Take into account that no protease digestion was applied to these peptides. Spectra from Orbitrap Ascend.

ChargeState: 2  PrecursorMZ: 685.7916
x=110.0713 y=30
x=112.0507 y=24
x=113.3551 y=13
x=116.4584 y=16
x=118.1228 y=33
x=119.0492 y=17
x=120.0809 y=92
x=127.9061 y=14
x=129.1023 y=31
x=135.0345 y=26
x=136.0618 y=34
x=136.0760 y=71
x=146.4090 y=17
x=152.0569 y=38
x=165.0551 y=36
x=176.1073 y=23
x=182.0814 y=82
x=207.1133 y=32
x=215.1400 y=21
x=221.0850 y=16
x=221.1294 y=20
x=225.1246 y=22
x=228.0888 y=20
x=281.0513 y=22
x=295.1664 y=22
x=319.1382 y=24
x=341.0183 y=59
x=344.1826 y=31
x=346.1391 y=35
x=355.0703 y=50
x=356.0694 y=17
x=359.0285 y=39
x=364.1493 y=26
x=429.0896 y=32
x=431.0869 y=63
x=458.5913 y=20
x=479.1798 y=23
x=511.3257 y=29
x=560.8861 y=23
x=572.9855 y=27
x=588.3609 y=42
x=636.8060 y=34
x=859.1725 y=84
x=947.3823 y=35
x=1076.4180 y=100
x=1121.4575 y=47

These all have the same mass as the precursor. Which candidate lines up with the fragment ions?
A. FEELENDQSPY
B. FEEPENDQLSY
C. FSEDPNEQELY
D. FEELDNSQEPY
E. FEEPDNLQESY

Final answer: C, FSEDPNEQELY.

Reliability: secure
Labelled peaks: [(120.08, "imm. F"), (136.08, "imm. Y"), (182.08, "y(1)"), (207.11, "a(2)"), (295.17, "y(2)"), (346.14, "b(3)-H2O"), (364.15, "b(3)"), (479.18, "b(4)"), (947.38, "b(8)"), (1076.42, "b(9)")]